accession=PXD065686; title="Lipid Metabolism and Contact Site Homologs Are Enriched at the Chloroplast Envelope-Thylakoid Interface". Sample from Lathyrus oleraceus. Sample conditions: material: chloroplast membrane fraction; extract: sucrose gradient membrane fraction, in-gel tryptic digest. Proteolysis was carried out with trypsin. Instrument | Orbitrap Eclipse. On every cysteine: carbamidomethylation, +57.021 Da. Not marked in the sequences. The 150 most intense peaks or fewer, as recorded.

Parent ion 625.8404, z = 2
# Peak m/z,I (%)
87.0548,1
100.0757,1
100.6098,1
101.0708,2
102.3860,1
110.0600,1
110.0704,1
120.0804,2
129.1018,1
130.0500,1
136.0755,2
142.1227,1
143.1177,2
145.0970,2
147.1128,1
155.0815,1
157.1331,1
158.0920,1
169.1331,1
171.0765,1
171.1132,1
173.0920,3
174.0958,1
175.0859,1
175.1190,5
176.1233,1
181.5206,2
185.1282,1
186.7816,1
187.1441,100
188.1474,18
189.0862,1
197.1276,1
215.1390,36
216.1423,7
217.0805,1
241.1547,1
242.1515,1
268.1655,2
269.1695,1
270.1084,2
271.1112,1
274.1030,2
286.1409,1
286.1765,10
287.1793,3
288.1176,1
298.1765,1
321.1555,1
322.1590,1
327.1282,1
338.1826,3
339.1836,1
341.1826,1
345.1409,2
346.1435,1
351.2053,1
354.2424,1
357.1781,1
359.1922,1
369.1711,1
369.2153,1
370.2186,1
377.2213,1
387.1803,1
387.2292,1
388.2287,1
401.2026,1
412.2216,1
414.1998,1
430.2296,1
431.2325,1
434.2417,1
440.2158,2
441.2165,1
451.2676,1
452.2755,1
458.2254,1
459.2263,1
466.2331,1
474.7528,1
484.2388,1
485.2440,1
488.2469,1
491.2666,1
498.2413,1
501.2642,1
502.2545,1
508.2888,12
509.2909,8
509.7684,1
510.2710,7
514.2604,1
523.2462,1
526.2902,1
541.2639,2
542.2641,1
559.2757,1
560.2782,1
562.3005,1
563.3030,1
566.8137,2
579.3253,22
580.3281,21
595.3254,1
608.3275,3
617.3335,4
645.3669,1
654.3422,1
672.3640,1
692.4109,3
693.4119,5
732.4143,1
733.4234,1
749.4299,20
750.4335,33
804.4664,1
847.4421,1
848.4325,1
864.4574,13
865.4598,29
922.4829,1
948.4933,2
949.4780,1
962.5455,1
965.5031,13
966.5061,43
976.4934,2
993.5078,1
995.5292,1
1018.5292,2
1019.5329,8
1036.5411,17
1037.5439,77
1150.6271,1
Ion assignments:
175.12: y1 +R
338.18: y2 +Y
451.27: y3 +L
508.29: y4 +G
579.33: y5 +A
692.41: y6 +I
749.43: y7 +G
864.46: y8 +D
965.50: y9 +T
1036.54: y10 +A
215.14: b2 +TL
286.18: b3 +A
502.25: b5 +TD
559.28: b6 +G
158.09: y1-NH3
321.16: y2-NH3
434.24: y3-NH3
491.27: y4-NH3
562.30: y5-NH3
1018.53: y10-H2O
509.77: y10-H2O++
197.13: b2-H2O
268.17: b3-H2O
369.22: b4-H2O
484.24: b5-H2O
541.26: b6-H2O
654.34: b7-H2O
187.14: a2
617.33: precursor-NH3++
143.12: int(GI-CO)
145.10: int(AT-CO)
155.08: int(AT-H2O)
157.13: int(LA-CO)
171.11: int(GI)
173.09: int(AT)
185.13: int(LA)
189.09: int(TD-CO)
217.08: int(TD)
242.15: int(GIA)
270.11: int(ATD-H2O)
274.10: int(TDG)
286.14: int(DGI)
288.12: int(ATD)
345.14: int(ATDG)
357.18: int(DGIA)
401.20: int(LATD)
136.08: immonium Y
174.10: int(AT) isotope
176.12: y1 isotope
188.15: a2 isotope
216.14: b2 isotope
269.17: b3-H2O isotope
271.11: int(ATD-H2O) isotope
287.18: b3 isotope
339.18: y2 isotope
346.14: int(ATDG) isotope
370.22: b4-H2O isotope
452.28: y3 isotope
485.24: b5-H2O isotope
509.29: y4 isotope
542.26: b6-H2O isotope
Shortlist:
1) TLATDGIAGLYR | almost certain, 99%
Modified residues: none | Molecular formula: C55H91N15O18 | Calculated monoisotopic mass: 1249.6667 Da | Mass error: -0.3 ppm | Share of listed intensity explained: 55% | Cleavages seen: 10 of 11 | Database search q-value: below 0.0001 | Observed mass: 1249.666 Da | Stretches of unproven order: T1-L2